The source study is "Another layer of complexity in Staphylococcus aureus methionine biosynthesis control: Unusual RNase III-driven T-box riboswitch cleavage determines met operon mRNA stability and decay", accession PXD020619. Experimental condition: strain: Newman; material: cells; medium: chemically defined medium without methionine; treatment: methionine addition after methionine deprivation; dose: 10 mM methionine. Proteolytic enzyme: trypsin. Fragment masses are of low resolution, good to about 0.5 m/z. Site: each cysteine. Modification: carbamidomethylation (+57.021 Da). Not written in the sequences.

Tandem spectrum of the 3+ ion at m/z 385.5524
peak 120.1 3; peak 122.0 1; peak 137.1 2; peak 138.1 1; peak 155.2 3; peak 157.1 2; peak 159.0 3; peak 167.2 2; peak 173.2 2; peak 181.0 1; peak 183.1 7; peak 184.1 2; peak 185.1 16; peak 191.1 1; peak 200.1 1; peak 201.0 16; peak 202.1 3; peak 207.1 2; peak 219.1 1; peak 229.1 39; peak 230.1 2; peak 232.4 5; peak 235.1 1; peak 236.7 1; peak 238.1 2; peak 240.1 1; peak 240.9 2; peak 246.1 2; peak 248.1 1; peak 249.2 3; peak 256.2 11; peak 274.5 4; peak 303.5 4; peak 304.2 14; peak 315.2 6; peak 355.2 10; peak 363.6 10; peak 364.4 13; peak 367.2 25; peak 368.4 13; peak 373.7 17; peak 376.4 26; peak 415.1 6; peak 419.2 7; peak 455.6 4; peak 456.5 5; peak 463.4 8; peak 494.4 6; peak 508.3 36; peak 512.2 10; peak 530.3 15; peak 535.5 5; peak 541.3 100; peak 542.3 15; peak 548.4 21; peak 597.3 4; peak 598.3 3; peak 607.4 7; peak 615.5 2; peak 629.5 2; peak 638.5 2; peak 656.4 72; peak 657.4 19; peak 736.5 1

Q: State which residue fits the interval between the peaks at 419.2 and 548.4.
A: The gap equals 129.2 and corresponds to glutamate (E), which has a residue mass of 129.0.

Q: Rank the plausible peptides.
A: R(+10)LEVVESFR(+10) - almost certain

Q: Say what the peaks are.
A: b4 at 508.3; y4 at 548.4; y6 2+ at 373.7; y1 at 185.1; y4-H2O at 530.3; b5 2+ at 304.2; y3 at 419.2; b5 at 607.4; immonium F at 120.1